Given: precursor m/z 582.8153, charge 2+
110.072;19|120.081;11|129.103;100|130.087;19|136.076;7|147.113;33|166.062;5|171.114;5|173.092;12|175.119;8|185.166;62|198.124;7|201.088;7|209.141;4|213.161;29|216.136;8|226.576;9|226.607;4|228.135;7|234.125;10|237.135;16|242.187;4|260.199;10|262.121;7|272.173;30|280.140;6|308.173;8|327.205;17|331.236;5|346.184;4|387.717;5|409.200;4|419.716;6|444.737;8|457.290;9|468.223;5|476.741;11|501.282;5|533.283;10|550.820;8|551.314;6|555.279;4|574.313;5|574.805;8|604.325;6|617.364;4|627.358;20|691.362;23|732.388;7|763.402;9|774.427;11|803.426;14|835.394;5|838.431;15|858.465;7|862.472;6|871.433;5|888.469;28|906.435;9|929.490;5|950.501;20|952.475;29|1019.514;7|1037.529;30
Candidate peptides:
1. VLNFSM[Oxidation]GKPR | 99%
PTMs: oxidation on M6 | Molecular formula: C51H85N15O14S | Calculated mass: 1163.6121 Da | Precursor error: +3.4 ppm | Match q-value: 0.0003 | Precursor neutral mass: 1163.616 Da
Fragment matches:
110.072;19 <n/a>|120.081;11 <imm(F)>|129.103;100 <n/a>|130.087;19 <n/a>|136.076;7 <n/a>|147.113;33 <n/a>|166.062;5 <n/a>|171.114;5 <n/a>|173.092;12 <n/a>|175.119;8 <y1+>|185.166;62 <a2+>|198.124;7 <n/a>|201.088;7 <n/a>|209.141;4 <n/a>|213.161;29 <b2+>|216.136;8 <n/a>|226.576;9 <n/a>|226.607;4 <n/a>|228.135;7 <n/a>|234.125;10 <n/a>|237.135;16 <n/a>|242.187;4 <n/a>|260.199;10 <n/a>|262.121;7 <n/a>|272.173;30 <y2+>|280.140;6 <n/a>|308.173;8 <n/a>|327.205;17 <b3+>|331.236;5 <n/a>|346.184;4 <y6++>|387.717;5 <y7-CH4SO++>|409.200;4 <n/a>|419.716;6 <y7++>|444.737;8 <y8-CH4SO++>|457.290;9 <y4+>|468.223;5 <y8-NH3++>|476.741;11 <y8++>|501.282;5 <y9-CH4SO++>|533.283;10 <y9++>|550.820;8 <parent-CH4SO++>|551.314;6 <n/a>|555.279;4 <n/a>|574.313;5 <n/a>|574.805;8 <n/a>|604.325;6 <y5+>|617.364;4 <n/a>|627.358;20 <y6-CH4SO+>|691.362;23 <y6+>|732.388;7 <n/a>|763.402;9 <n/a>|774.427;11 <y7-CH4SO+>|803.426;14 <n/a>|835.394;5 <n/a>|838.431;15 <y7+>|858.465;7 <n/a>|862.472;6 <n/a>|871.433;5 <n/a>|888.469;28 <y8-CH4SO+>|906.435;9 <n/a>|929.490;5 <n/a>|950.501;20 <n/a>|952.475;29 <y8+>|1019.514;7 <n/a>|1037.529;30 <n/a>

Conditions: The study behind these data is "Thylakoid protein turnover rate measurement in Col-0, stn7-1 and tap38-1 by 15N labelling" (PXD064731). The biological material was derived from Arabidopsis thaliana. Conditions of this sample: strain: Col-0; genotype: wild type; treatment: 15N metabolic labelling. Protein digestion was performed with trypsin. Tandem mass spectra were obtained on Orbitrap Exploris 240 by means of HCD fragmentation.